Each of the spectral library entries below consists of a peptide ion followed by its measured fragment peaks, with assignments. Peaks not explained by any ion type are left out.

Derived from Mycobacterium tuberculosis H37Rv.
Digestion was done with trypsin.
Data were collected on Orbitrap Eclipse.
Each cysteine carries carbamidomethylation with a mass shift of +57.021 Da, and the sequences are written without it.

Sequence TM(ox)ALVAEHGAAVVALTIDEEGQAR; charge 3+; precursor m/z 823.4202
175.12|21(y1)  249.09|17(b2)  320.13|17(b3)
431.24|30(y4)  433.21|10(b4)  499.25|22(b10++)
532.28|9(b5)  534.76|75(b11++)  560.28|19(y5)
575.29|10(b12-H2O++)  584.30|49(b12++)  603.32|7(b6)
633.83|21(b13++)  634.34|21(b13++ M+1)  669.35|12(b14++)
689.32|42(y6)  767.41|9(b16-H2O++)  776.43|8(b16++)
804.35|100(y7)  917.43|68(y8)  997.49|9(b10)
1018.49|99(y9)  1068.52|42(b11)  1113.56|10(y10-H2O)
1131.56|38(y10)  1167.58|47(b12)  1184.61|9(y11-H2O)
1202.61|37(y11)  1266.65|11(b13)  1301.66|15(y12)
1337.69|25(b14)  1432.76|19(b15-H2O)
How sure: secure

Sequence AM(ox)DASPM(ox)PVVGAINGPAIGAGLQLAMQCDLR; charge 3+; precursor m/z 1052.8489
141.10|8(int PA-CO)  169.10|10(int PA)  169.13|16(int PV-CO)
171.11|7(int IG)  175.12|25(y1)  197.13|14(int PV)
219.08|10(b2)  226.12|19(int GPA)  242.15|13(int LQ)
245.10|41(int PM(ox))  271.18|13(y2-NH3)  288.20|75(y2)
299.17|16(int AIN)  334.11|25(b3)  405.15|10(b4)
441.22|26(int PM(ox)PV)  474.17|10(b5-H2O)  492.18|14(b5)
540.29|24(int PM(ox)PVV)  563.26|30(y4)  691.32|47(y5)
736.27|25(b7)  822.36|59(y6)  893.40|93(y7)
1006.48|64(y8)  1031.46|35(b10)  1134.54|56(y9)
1247.64|21(y10)  1304.64|68(y11)  1375.69|26(y12)
1432.71|100(y13)
How sure: secure

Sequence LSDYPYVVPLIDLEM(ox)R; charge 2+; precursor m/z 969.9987
136.08|32(immonium Y)  173.13|10(a2)  175.12|29(y1)
201.12|14(b2)  298.14|23(b3-H2O)  316.15|35(b3)
564.28|10(y4)  938.53|100(y8-CH4SO)  1002.53|96(y8)
1037.60|43(y9-CH4SO)  1101.60|41(y9)  1200.65|13(y10)
1363.75|15(y11)  1460.77|13(y12)
How sure: secure